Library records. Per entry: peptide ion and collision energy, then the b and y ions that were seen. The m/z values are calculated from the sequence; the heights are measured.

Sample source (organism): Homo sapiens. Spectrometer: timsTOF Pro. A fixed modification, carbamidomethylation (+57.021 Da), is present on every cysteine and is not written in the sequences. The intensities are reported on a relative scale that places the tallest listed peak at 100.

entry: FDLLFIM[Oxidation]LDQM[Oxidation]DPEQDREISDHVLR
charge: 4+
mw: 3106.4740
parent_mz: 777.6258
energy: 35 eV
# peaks
263.103/44 b2
288.203/37 y2
376.187/100 b3
387.271/56 y3
489.271/26 b4
524.330/33 y4
636.339/43 b5
639.357/34 y5
726.389/20 y6
749.423/34 b6
797.403/65 y13²⁺
839.473/25 y7
854.916/74 y14²⁺
928.434/20 y15²⁺
992.463/28 y16²⁺
1049.977/37 y17²⁺
1106.519/14 y18²⁺
1180.036/38 y19²⁺
1191.553/7 b19²⁺
1310.113/30 y21²⁺
$$$$

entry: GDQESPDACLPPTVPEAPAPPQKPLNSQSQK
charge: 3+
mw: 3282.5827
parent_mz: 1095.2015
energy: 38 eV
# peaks
517.189/81 b5
676.370/63 y12²⁺
760.415/100 y14²⁺
795.934/46 y15²⁺
800.306/71 b8
908.981/71 y17²⁺
958.515/12 y18²⁺
1073.420/46 b10
1106.092/96 y21²⁺
1162.634/44 y22²⁺
1240.592/44 b24²⁺
1242.649/37 y23²⁺
1368.574/38 b13
1384.208/69 y26²⁺
1519.823/14 y14
$$$$

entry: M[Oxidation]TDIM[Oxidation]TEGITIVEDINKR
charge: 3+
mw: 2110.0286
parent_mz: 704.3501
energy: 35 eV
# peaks
249.090/45 b2
303.214/34 y2
323.188/29 y5²⁺
364.117/56 b3
417.257/43 y3
437.243/23 y7²⁺
477.201/44 b4
493.785/34 y8²⁺
530.341/73 y4
544.309/27 y9²⁺
600.851/35 y10²⁺
624.237/31 b5
629.362/34 y11²⁺
645.368/79 y5
693.883/36 y12²⁺
725.284/20 b6
744.407/70 y13²⁺
774.410/65 y6
817.925/31 y14²⁺
854.327/25 b7
873.479/100 y7
874.467/27 y15²⁺
911.349/52 b8
931.980/28 y16²⁺
982.504/31 y17²⁺
986.563/13 y8
1087.611/42 y9
1125.480/14 b10
1200.695/14 y10
1257.716/36 y11
$$$$

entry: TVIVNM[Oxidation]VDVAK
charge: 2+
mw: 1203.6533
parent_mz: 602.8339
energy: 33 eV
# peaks
201.123/35 b2
314.207/43 b3
317.218/30 y3
413.276/5 b4
432.245/73 y4
531.314/49 y5
678.349/28 y6
792.392/100 y7
891.460/60 y8
1004.544/31 y9
1058.555/49 b10
$$$$

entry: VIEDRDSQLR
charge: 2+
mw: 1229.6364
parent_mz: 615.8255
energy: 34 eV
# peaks
213.160/25 b2
288.203/34 y2
342.202/22 b3
416.262/43 y3
457.229/6 b4
503.294/95 y4
613.330/34 b5
618.321/26 y5
728.357/100 b6
774.422/31 y6
815.389/22 b7
889.449/19 y7
943.448/29 b8
1018.491/6 y8
1056.532/39 b9
$$$$

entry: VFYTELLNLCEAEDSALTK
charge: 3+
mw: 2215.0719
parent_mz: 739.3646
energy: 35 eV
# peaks
361.245/51 y3
634.341/40 y6
640.298/35 b5
753.382/52 b6
763.383/80 y7
834.420/48 y8
866.466/28 b7
963.463/100 y9
1093.593/86 b9
1236.578/54 y11
$$$$

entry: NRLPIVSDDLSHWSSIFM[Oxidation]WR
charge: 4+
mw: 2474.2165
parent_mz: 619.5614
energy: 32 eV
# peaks
271.151/20 b2
384.235/100 b3
481.288/26 b4
505.767/46 b9²⁺
508.234/26 y3
594.372/44 b5
633.298/54 y9²⁺
655.302/24 y4
674.354/12 b12²⁺
676.814/25 y10²⁺
693.441/41 b6
733.356/46 y11²⁺
768.386/5 y5
780.473/17 b7
790.869/29 y12²⁺
810.910/28 b14²⁺
848.383/27 y13²⁺
854.426/6 b15²⁺
855.418/29 y6
891.899/34 y14²⁺
941.433/28 y15²⁺
942.450/11 y7
1010.527/19 b9
1128.530/19 y8
$$$$

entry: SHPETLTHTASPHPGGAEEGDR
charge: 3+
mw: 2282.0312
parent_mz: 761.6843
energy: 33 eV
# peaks
225.098/62 b2
322.151/57 b3
444.196/62 y9²⁺
451.194/40 b4
476.210/30 y4
561.252/57 y11²⁺
604.768/45 y12²⁺
665.325/21 b6
690.811/69 y14²⁺
698.834/100 b13²⁺
887.385/18 y9
981.451/41 y19²⁺
1029.977/43 y20²⁺
1121.497/21 y11
1208.529/12 y12
1380.614/18 y14
$$$$

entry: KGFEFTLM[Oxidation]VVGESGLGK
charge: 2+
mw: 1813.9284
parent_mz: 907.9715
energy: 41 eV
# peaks
317.218/77 y3
333.192/49 b3
374.240/61 y4
461.272/100 y5
462.235/47 b4
590.314/35 y6
609.303/41 b5
647.336/72 y7
710.351/10 b6
746.404/65 y8
823.435/53 b7
845.473/68 y9
970.470/65 b8
992.508/32 y10
1069.539/57 b9
1105.592/42 y11
1168.607/39 b10
1206.640/22 y12
1225.629/20 b11
1353.708/35 y13
1354.671/23 b12
$$$$

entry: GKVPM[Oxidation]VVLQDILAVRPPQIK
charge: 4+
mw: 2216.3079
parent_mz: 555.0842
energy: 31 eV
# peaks
265.144/43 b5²⁺
285.192/38 b3
314.678/30 b6²⁺
382.245/31 b4
388.255/24 y3
419.269/27 y7²⁺
454.787/49 y8²⁺
485.308/11 y4
511.329/34 y9²⁺
529.280/38 b5
542.297/24 b10²⁺
567.872/22 y10²⁺
582.361/79 y5
625.385/69 y11²⁺
628.349/100 b6
655.381/23 b12²⁺
689.414/22 y12²⁺
727.417/63 b7
738.462/29 y6
740.434/26 b14²⁺
745.956/34 y13²⁺
795.490/31 y14²⁺
837.531/18 y7
840.501/22 b8
908.568/27 y8
1021.652/17 y9
1080.651/27 y19²⁺
1083.587/24 b10
1249.763/16 y11
$$$$

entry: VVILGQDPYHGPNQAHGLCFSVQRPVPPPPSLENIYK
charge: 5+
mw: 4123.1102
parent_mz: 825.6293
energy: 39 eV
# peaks
199.144/90 b2
310.176/66 y2
312.228/70 b3
423.260/100 y3
425.312/12 b4
482.261/75 y8²⁺
482.334/60 b5
530.787/61 y9²⁺
537.303/42 y4
561.801/60 b10²⁺
579.314/58 y10²⁺
627.840/67 y11²⁺
638.838/61 b12²⁺
666.346/28 y5
725.419/30 b7
725.901/49 y13²⁺
779.430/32 y6
795.407/78 b15²⁺
866.462/36 y7
892.447/61 b17²⁺
917.515/45 y16²⁺
963.515/61 y8
985.535/20 b9
1034.565/67 y18²⁺
1060.567/36 y9
1114.580/65 y19²⁺
1157.620/41 y10
1179.616/10 b11
1195.589/18 b22²⁺
1199.633/41 y21²⁺
1254.673/18 y11
1268.162/45 y22²⁺
1337.669/34 b24²⁺
$$$$